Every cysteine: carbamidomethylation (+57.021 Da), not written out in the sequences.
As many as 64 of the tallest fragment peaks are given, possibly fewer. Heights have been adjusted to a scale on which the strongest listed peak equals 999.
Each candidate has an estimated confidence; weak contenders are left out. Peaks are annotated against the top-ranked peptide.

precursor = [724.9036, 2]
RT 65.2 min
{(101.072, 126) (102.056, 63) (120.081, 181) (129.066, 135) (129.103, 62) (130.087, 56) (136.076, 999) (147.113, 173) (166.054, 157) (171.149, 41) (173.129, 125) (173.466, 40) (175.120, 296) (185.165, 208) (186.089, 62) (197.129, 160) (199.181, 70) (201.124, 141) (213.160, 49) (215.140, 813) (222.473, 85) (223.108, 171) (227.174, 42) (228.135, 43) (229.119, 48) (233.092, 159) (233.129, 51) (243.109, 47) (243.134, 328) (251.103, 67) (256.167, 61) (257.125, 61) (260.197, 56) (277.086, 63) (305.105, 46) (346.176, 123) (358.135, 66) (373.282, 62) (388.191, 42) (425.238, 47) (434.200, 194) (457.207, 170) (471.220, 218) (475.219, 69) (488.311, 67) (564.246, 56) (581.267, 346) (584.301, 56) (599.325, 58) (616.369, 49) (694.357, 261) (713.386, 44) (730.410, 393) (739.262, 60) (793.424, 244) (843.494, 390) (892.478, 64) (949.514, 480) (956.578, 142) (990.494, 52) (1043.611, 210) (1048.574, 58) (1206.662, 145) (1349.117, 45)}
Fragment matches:
Q immonium: 101.072
a1: 102.056
y1-H2O: 129.103
y1-NH3: 130.087
Y immonium: 136.076
y1: 147.113
int. SL-CO: 173.129
int. LI-CO: 199.181
int. SL: 201.124
a2: 215.140
int. YS-CO: 223.108
int. LI: 227.174
int. IN: 228.135
int. DL: 229.119
int. YS-H2O: 233.092
int. NQ: 243.109
b2: 243.134
int. YS: 251.103
y2: 260.197
int. NQD: 358.135
y3: 373.282
b3-H2O: 388.191
int. INQD: 471.220
b4-H2O: 475.219
y4: 488.311
y5: 616.369
y6-NH3: 713.386
y6: 730.410
y7: 843.494
y8: 956.578
y9: 1043.611
First choice: ELYSLINQDLLK - secure, 99%
Calculated monoisotopic mass: 1447.7922 Da; Explained intensity: 56%; Backbone bonds with an ion: 10 of 11; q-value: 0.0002; Source protein: Ubiquitin carboxyl-terminal hydrolase (SMACR_06800, A0A8S8ZPZ3)

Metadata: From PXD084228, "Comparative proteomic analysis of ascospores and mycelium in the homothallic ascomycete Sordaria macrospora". Species of origin: Sordaria macrospora. The sample: genotype: wild type; medium: SWG medium. Protein cleavage by trypsin. Peptides were fragmented with HCD and the spectra were recorded on Q Exactive HF.